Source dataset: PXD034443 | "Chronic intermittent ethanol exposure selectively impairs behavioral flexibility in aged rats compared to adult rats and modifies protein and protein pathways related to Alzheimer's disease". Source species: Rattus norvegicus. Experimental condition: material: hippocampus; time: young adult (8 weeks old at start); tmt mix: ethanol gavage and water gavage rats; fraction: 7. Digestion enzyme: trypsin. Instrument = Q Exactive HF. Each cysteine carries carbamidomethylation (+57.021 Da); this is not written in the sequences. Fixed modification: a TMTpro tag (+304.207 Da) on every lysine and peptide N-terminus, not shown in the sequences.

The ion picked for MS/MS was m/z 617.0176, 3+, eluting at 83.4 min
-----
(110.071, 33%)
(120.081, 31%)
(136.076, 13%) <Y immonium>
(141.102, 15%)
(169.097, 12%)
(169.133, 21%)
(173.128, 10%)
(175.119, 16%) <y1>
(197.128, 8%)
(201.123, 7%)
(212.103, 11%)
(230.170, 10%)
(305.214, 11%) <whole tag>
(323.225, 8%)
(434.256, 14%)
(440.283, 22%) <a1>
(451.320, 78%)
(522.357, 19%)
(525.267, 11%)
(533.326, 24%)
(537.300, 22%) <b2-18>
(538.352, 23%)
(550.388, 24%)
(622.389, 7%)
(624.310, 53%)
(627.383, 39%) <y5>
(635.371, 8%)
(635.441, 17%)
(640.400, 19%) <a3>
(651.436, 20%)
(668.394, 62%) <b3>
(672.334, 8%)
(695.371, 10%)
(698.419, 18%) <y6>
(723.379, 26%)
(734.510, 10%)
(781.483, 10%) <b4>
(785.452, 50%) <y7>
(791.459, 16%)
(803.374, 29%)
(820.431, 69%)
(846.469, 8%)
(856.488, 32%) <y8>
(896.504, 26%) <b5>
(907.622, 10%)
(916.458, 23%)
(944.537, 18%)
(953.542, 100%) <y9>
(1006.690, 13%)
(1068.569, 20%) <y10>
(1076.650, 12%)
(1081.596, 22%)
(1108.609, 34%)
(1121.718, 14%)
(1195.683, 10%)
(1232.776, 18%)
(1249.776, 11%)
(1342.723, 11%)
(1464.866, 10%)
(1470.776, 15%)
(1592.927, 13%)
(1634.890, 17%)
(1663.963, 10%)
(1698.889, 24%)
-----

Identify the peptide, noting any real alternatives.
YSLIDPASAPELLR
Conf.: 99%
Other candidates: n/a

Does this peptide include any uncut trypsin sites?
There are none.

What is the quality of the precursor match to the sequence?
The m/z calculates to 617.0179, so the error is -0.4 ppm.

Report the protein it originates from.
CAP-Gly domain-containing linker protein 2 (Clip2, O55156), residues 972 to 985.

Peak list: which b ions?
b3, b4 and b5.